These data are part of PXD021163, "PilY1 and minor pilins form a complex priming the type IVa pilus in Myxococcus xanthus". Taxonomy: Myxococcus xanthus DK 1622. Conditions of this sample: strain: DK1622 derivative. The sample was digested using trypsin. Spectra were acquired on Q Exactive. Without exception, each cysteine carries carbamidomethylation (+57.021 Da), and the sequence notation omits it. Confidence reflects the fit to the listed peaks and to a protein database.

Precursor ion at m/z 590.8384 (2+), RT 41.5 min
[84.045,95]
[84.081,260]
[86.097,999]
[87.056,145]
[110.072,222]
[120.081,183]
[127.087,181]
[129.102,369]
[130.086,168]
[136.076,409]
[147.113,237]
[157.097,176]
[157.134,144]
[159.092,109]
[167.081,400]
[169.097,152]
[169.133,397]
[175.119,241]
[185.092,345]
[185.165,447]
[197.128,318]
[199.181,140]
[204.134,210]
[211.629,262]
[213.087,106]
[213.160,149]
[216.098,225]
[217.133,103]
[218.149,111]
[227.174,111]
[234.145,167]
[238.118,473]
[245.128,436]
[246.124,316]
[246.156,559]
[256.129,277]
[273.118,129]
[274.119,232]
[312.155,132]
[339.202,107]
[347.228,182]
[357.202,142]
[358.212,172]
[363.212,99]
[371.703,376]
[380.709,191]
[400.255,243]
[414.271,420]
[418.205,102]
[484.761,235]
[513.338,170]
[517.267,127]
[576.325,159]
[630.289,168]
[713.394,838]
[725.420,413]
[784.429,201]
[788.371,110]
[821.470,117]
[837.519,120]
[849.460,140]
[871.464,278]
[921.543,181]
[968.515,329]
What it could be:
1. LVPSAPVVGDAR, 99%
Modified residues: none
Chemical formula: C52H89N15O16
Calculated monoisotopic mass: 1179.6612 Da
Matched intensity: 34%
Bond coverage: 8 of 11
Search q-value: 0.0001
From protein: Polyketide synthase (MXAN_4527, Q1D3S8)
Precursor neutral mass: 1179.662 Da
Fragment assignments: 86.10 is imm(L/I), 713.39 is y7, 246.16 is y2, 238.12 is int. PSA-H2O, 185.17 is a2, 968.52 is y10, 871.46 is y9, 256.13 is int. PSA, 175.12 is y1, 484.76 is y10²⁺, 784.43 is y8, 213.16 is b2, 357.20 is y7²⁺, 517.27 is y5, 418.21 is y4